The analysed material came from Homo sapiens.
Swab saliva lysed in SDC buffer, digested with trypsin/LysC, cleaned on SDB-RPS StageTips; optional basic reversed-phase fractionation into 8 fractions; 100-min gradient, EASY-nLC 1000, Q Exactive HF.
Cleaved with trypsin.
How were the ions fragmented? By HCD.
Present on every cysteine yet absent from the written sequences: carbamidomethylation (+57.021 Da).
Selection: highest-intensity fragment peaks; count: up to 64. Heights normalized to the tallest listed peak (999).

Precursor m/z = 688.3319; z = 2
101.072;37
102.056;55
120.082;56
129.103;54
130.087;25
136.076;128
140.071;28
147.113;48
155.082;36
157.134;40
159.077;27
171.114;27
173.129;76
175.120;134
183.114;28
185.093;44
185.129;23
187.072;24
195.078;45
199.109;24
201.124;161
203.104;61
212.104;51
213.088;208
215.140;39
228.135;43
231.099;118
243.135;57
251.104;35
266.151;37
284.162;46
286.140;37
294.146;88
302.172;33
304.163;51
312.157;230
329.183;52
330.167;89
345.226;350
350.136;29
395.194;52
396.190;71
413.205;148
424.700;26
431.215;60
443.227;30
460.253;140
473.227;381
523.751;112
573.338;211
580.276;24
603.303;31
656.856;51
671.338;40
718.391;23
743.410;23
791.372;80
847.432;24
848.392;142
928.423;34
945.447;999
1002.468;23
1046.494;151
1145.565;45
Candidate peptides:
1) ETVTPGPNFQ(deam)ER (95%)
Formula: C59H90N16O22; Share of listed intensity explained: 65%; Protein match: Palmdelphin (PALMD, Q9NP74); Protein positions: 275-286; Protein's organism: Homo sapiens; Residues whose order the peaks leave open: E1-T2, P7-N8, F9-Q10
Fragment annotation: 945.447 [y8], 473.227 [y8^2], 312.157 [b3-H2O], 213.088 [b2-H2O], 201.124 [int. TV], 1046.494 [y9], 413.205 [b4-H2O], 848.392 [y7], 175.120 [y1], 231.099 [b2], 523.751 [y9^2], 330.167 [b3], 791.372 [y6], 173.129 [int. TV-CO], 396.190 [y6^2], 203.104 [a2], 431.215 [b4], 120.082 [imm(F)], 102.056 [a1], 304.163 [y2], 212.104 [int. PN], 1145.565 [y10], 155.082 [int. PG], 928.423 [y8-NH3], 302.172 [a3], 183.114 [int. TV-H2O], 171.114 [int. TP-CO], 424.700 [y7^2], 580.276 [y4], 199.109 [int. TP]